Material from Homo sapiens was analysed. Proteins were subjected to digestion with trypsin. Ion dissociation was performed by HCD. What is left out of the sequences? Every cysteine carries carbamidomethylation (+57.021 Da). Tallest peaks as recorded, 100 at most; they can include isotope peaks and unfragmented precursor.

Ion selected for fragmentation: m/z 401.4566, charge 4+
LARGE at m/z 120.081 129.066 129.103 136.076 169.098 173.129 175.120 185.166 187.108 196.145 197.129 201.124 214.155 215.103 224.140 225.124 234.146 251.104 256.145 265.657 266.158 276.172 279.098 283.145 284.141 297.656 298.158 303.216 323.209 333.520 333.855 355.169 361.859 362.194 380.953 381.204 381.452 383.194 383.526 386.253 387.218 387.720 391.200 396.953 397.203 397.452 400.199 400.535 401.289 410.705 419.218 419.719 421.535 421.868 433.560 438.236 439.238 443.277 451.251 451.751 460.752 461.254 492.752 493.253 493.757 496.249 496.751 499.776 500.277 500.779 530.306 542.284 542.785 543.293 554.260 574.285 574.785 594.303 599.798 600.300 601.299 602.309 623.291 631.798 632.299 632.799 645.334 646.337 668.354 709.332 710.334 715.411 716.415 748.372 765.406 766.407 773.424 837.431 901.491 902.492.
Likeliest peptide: QLVDYFKDSGM(ox)KR - confident, 99%
Modifications: oxidation on M11
Calculated monoisotopic mass: 1601.7872 Da
Matched intensity: 61%
Backbone bonds with an ion: 8 of 12
Measured neutral mass: 1601.797 Da
Stretches of unproven order: Q1-V3, S9-M11
Ion assignments: 120.08: imm. F | 136.08: imm. Y | 175.12: y1+ | 214.16: a2+ | 224.14: b2-H2O+ | 225.12: b2-NH3+ | 265.66: y5-CH4SO++ | 266.16: y5-CH4SO++ 13C | 297.66: y5++ | 298.16: y5++ 13C | 303.22: y2+ | 323.21: b3-H2O+ | 355.17: y6++ | 383.19: y9+++ | 383.53: y9+++ 13C | 386.25: y3-CH4SO+ | 387.22: y7-CH4SO++ | 387.72: y7-CH4SO++ 13C | 391.20: int. FKD | 396.95: precursor-H2O++++ | 397.20: precursor-NH3++++ | 397.45: precursor-NH3++++ 13C | 410.71: y7-NH3++ | 419.22: y7++ | 419.72: y7++ 13C | 421.54: y10+++ | 421.87: y10+++ 13C | 438.24: b4-H2O+ | 439.24: int. YFK | 443.28: y4-CH4SO+ | 460.75: y8-CH4SO++ | 461.25: y8-CH4SO++ 13C | 492.75: y8++ | 493.25: y8++ 13C | 493.76: y8++ 13C2 | 496.25: b8-H2O++ | 496.75: b8-H2O++ 13C | 530.31: y5-CH4SO+ | 542.28: y9-CH4SO++ | 542.79: y9-CH4SO++ 13C | 554.26: int. DYFK | 574.29: y9++ | 574.79: y9++ 13C | 594.30: y5+ | 599.80: y10-CH4SO++ | 600.30: y10-CH4SO++ 13C | 601.30: b5-H2O+ | 623.29: y10-NH3++ | 631.80: y10++ | 632.30: y10++ 13C | 632.80: y10++ 13C2 | 645.33: y6-CH4SO+ | 646.34: y6-CH4SO+ 13C | 709.33: y6+ | 710.33: y6+ 13C | 748.37: b6-H2O+ | 773.42: y7-CH4SO+ | 837.43: y7+